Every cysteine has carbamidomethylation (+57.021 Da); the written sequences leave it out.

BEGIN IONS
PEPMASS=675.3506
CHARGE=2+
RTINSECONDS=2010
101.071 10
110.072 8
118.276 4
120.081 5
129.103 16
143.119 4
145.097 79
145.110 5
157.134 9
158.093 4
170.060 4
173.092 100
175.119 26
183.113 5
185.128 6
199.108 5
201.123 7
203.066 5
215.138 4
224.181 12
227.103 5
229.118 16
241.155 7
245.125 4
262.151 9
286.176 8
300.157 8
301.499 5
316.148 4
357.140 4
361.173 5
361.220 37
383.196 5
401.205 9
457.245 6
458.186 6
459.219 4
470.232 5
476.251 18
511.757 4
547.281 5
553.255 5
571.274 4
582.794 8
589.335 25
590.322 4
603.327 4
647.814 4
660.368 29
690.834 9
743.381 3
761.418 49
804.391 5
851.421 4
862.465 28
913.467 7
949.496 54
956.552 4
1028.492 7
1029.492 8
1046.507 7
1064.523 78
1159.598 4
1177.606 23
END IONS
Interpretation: TAIDSTTAIDVSR [0.99]
Mods: none; Chemical formula: C55H96N16O23; Monoisotopic mass: 1348.6834 Da; Precursor mass error: +2.4 ppm; Matched intensity: 77%; Cleavages seen: 11 of 12; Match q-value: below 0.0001; Measured neutral mass: 1348.687 Da; Residues the ladder does not order: T1-A2
Interpreted peaks: a2 = 145.10, int. AI-28 = 157.13, y1-17 = 158.09, b2 = 173.09, y1 = 175.12, int. AI = 185.13, int. ID-28 = 201.12, int. DS = 203.07, int. ID = 229.12, y2-17 = 245.13, y2 = 262.15, b3 = 286.18, int. AID = 300.16, int. IDS = 316.15, int. STTA = 361.17, y3 = 361.22, b4-18 = 383.20, b4 = 401.21, y4-17 = 459.22, y4 = 476.25, b6-18 = 571.27, y5 = 589.34, y6 = 660.37, y7 = 761.42, y8 = 862.47, y9 = 949.50, y10-18 = 1046.51, y10 = 1064.52, y11-18 = 1159.60, y11 = 1177.61

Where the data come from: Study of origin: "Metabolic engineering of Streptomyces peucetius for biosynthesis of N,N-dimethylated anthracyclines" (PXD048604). The biological material was derived from Streptomyces peucetius subsp. caesius. Cleavage enzyme: trypsin. The mass spectrometer used was Q Exactive HF, with HCD as the fragmentation method.